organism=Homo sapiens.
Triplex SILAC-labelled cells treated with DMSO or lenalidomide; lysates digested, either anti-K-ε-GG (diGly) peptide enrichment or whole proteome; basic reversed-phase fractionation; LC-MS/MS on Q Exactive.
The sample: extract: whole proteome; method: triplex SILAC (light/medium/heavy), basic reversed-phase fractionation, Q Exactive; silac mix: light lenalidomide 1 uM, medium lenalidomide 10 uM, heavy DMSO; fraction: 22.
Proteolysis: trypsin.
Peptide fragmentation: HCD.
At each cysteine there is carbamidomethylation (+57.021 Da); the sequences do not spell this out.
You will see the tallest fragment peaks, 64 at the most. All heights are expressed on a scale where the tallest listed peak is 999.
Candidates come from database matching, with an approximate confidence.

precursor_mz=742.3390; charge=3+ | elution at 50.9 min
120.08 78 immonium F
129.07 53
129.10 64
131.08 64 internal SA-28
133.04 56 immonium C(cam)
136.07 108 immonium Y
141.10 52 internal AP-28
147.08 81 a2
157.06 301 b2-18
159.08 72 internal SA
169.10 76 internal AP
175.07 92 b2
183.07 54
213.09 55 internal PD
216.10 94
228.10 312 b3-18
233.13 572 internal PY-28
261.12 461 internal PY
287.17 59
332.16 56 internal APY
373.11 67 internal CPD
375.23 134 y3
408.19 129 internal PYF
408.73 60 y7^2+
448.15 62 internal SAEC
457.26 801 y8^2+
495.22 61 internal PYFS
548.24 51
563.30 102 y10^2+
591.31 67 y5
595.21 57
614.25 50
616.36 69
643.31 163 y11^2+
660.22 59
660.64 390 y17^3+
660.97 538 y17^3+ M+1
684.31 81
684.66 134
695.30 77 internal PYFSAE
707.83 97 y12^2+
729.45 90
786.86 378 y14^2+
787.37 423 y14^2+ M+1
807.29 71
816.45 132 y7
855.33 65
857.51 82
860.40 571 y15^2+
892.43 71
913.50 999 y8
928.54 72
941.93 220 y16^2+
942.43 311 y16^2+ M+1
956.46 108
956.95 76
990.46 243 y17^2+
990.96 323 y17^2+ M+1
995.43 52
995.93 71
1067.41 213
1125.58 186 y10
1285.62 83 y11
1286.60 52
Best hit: SSAPYFSAECPDPPKTDLSR (near certain)
Modifications: only the fixed ones; Molecular formula: C96H145N25O34S; Calculated mass: 2224.0106 Da; Intensity explained: 83%; Bond coverage: 12 of 19; Taxon: Homo sapiens; Precursor neutral mass: 2223.995 Da